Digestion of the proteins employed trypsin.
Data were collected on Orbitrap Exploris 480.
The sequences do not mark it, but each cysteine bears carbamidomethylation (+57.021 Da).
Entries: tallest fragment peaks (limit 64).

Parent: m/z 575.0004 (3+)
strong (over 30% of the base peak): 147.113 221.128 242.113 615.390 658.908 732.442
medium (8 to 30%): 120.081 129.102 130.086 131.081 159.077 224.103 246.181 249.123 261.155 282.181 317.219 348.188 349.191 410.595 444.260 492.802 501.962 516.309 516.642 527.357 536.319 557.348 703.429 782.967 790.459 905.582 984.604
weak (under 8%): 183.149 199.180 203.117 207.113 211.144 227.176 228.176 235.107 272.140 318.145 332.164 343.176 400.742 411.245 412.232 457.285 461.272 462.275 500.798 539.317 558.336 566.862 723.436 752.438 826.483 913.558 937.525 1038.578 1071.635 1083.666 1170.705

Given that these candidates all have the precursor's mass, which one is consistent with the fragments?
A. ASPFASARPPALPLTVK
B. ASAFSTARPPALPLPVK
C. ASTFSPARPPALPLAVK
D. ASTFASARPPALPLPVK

Option C: ASTFSPARPPALPLAVK. Matching b and y ions: 5 for A, 5 for B, 12 for C and 7 for D.

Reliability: 99%
Annotation:
| m/z | ion |
|---|---|
| 120.081 | immonium F |
| 129.102 | y1-H2O |
| 130.086 | y1-NH3 |
| 131.081 | a2 |
| 147.113 | y1 |
| 159.077 | b2 |
| 183.149 | int LP-CO |
| 207.113 | int FS-CO |
| 211.144 | int LP |
| 221.128 | int TF-CO |
| 235.107 | int FS |
| 242.113 | b3-H2O |
| 246.181 | y2 |
| 249.123 | int TF |
| 282.181 | int PAL |
| 317.219 | y3 |
| 332.164 | int FSP |
| 412.232 | int SPAR |
| 527.357 | y5 |
| 566.862 | y11(2+) |
| 615.390 | y12(2+) |
| 658.908 | y13(2+) |
| 723.436 | y14-H2O(2+) |
| 732.442 | y14(2+) |
| 782.967 | y15(2+) |
| 826.483 | y16(2+) |
| 905.582 | y9 |